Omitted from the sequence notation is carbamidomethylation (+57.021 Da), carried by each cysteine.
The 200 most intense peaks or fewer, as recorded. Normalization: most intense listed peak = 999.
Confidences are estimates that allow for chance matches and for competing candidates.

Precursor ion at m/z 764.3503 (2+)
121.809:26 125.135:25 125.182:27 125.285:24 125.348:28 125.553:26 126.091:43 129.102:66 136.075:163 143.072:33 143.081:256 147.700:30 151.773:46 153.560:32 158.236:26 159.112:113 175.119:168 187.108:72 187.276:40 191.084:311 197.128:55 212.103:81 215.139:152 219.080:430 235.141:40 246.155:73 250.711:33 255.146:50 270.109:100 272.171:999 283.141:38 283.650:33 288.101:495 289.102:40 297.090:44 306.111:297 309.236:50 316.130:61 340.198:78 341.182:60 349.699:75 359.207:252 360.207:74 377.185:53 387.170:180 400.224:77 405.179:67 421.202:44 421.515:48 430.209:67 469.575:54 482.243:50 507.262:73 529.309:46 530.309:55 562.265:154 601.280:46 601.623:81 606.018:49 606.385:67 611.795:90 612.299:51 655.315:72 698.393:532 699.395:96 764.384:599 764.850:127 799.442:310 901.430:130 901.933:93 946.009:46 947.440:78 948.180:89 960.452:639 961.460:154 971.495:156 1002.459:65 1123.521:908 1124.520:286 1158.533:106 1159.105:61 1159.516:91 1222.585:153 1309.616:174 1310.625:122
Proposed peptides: not identified
Precursor neutral mass: 1526.686 Da

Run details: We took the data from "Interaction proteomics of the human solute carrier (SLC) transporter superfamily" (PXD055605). The sample comes from Homo sapiens. Experimental condition: strain: HEK 293 Jump In T-REx; material: cells; genotype: overexpression of strep-HA-tagged SLC15A3; treatment: doxycycline induction; dose: 1 µg/mL doxycycline; time: 24 h induction; medium: high-glucose DMEM with 10% FBS; extract: StrepTactin affinity purification. Digest: trypsin. Instrument: Q Exactive (fragmentation by HCD).